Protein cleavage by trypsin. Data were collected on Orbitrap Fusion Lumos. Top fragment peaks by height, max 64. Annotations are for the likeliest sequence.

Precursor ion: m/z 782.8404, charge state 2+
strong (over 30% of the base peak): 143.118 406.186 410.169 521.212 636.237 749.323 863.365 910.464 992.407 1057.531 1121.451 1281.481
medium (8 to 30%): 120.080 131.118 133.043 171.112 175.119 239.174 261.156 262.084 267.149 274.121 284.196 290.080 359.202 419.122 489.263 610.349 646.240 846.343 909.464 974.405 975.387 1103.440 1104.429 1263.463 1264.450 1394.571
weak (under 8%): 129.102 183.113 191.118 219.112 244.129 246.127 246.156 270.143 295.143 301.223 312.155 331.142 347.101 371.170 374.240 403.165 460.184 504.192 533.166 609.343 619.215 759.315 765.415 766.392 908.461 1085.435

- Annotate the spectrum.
  175.119: y1 +R, 246.156: y2 +A, 406.186: y3 +C[+57.0215], 521.212: y4 +D, 636.237: y5 +D, 749.323: y6 +I, 863.365: y7 +N, 992.407: y8 +E, 1121.451: y9 +E, 1281.481: y10 +C[+57.0215], 1394.571: y11 +L, 171.112: b2 +GL, 284.196: b3 +L, 619.215: y5-NH3, 846.343: y7-NH3, 974.405: y8-H2O, 975.387: y8-NH3, 1103.440: y9-H2O, 1104.429: y9-NH3, 1263.463: y10-H2O, 1264.450: y10-NH3, 143.118: a2, 246.127: int(LC[+57.0215]-CO), 262.084: int(C[+57.0215]E-CO), 274.121: int(LC[+57.0215]), 290.080: int(C[+57.0215]E), 347.101: int(DC[+57.0215]A), 403.165: int(LC[+57.0215]E), 419.122: int(C[+57.0215]EE), 533.166: int(C[+57.0215]EEN), 133.043: imm. C(cam)

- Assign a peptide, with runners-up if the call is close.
  GLLC[+57.0215]EENIDDC[+57.0215]AR (99%)

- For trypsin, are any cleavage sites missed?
  It has none.

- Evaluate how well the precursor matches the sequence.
  The calculated m/z equals 782.8401; accordingly, the error equals +0.3 ppm.